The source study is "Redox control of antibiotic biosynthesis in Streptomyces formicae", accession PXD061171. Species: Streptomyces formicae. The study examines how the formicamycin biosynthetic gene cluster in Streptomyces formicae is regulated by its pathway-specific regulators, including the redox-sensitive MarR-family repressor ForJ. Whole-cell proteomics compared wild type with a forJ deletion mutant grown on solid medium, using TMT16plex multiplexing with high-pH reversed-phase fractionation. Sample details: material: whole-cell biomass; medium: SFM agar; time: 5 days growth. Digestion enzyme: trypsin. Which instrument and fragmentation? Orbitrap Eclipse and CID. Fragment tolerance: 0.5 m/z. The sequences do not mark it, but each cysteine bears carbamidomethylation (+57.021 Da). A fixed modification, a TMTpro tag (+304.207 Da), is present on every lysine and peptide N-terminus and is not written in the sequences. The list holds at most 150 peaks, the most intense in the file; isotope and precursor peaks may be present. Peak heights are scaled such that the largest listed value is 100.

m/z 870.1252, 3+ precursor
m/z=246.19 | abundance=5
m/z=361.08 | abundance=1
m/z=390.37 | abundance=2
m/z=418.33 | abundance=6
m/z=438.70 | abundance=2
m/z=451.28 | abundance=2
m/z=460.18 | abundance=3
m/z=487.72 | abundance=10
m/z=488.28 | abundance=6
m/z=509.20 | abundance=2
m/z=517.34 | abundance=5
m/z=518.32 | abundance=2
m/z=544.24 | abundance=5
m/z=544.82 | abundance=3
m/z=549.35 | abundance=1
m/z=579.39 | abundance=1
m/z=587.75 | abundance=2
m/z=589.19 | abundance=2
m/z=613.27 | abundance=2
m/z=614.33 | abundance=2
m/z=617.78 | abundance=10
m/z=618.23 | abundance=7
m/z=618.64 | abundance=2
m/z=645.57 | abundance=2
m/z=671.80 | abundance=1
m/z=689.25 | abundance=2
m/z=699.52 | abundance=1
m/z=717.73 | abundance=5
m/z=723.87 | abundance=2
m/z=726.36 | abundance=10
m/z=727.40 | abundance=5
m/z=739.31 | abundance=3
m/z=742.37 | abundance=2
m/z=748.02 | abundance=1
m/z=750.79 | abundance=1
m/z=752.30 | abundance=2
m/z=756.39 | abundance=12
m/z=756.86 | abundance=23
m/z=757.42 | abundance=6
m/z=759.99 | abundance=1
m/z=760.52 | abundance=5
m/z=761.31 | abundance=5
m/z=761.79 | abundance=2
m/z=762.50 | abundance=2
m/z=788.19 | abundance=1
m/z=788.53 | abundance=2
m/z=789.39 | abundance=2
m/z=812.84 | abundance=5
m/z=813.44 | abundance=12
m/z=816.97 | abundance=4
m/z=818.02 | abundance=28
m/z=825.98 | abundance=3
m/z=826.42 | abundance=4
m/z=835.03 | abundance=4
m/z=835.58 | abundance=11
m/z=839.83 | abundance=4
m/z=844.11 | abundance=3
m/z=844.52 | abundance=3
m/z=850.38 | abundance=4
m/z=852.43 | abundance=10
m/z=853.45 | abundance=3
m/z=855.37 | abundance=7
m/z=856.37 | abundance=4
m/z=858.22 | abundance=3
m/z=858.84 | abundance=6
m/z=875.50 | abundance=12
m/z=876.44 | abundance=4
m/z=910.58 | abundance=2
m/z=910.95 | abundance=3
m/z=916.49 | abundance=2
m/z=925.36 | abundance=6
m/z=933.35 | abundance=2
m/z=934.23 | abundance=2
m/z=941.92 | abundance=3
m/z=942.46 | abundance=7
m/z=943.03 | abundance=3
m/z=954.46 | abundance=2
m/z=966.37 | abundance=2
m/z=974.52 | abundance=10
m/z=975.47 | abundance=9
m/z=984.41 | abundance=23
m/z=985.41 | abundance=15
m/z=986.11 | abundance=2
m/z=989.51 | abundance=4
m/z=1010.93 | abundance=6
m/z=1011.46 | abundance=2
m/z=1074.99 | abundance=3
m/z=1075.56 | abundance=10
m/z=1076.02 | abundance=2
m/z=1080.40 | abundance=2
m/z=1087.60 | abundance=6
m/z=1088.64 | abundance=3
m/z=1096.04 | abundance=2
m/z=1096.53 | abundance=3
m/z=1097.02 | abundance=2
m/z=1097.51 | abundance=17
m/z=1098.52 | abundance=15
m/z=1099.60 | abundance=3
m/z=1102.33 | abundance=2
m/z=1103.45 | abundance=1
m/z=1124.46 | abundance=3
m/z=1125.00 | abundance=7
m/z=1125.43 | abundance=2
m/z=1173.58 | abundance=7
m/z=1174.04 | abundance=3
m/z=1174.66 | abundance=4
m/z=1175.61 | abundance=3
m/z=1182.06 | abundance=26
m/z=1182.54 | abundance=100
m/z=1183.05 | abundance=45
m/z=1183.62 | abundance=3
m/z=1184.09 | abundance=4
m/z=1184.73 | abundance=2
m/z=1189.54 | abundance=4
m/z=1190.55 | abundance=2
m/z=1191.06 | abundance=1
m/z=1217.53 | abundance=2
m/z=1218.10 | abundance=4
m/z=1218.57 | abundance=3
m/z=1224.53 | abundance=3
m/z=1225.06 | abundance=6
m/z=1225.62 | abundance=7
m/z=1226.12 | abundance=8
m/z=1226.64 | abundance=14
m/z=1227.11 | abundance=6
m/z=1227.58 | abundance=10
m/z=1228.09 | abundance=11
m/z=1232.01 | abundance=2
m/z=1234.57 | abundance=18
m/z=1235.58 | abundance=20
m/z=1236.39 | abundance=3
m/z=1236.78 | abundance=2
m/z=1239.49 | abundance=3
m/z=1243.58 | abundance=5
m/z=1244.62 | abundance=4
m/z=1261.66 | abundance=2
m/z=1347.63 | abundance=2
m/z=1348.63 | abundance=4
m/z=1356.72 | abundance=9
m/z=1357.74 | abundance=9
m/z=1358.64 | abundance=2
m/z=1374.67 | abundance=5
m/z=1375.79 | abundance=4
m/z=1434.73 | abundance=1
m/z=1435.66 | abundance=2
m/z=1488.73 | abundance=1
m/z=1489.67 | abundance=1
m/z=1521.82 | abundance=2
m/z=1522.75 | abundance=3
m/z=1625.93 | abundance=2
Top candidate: LVQDDVLSSIHIEEHEVDAR
Confidence: 0.99
Other possibilities: -
Chemical formula: C106[13C]7H183N29[15N]2O39; Error: +2.8 ppm; Share of listed intensity explained: 46%; Organism: Streptomyces formicae; Observed mass: 2607.354 Da; Residues whose order the peaks leave open: Q3-D4, H15-E16, V17-D18, A19-R20
Identified fragments: 246.19 is y2 | 418.33 is b1 | 460.18 is y4 | 487.72 is b6(2+) | 517.34 is b2 | 518.32 is b2+i | 617.78 is y10(2+) | 726.36 is y6 | 727.40 is y6+i | 756.86 is b11(2+) | 760.52 is b4 | 813.44 is b12(2+) | 818.02 is y14(2+) | 855.37 is y7 | 856.37 is y7+i | 875.50 is b5 | 876.44 is b5+i | 966.37 is y8-H2O | 974.52 is b6 | 984.41 is y8 | 985.41 is y8+i | 1075.56 is b16(2+) | 1087.60 is b7 | 1088.64 is b7+i | 1097.51 is y9 | 1098.52 is y9+i | 1182.54 is b18(2+) | 1234.57 is y10 | 1347.63 is y11 | 1356.72 is b10-H2O | 1357.74 is b10-NH3 | 1358.64 is b10-NH3+i | 1374.67 is b10 | 1375.79 is b10+i | 1434.73 is y12 | 1521.82 is y13 | 1522.75 is y13+i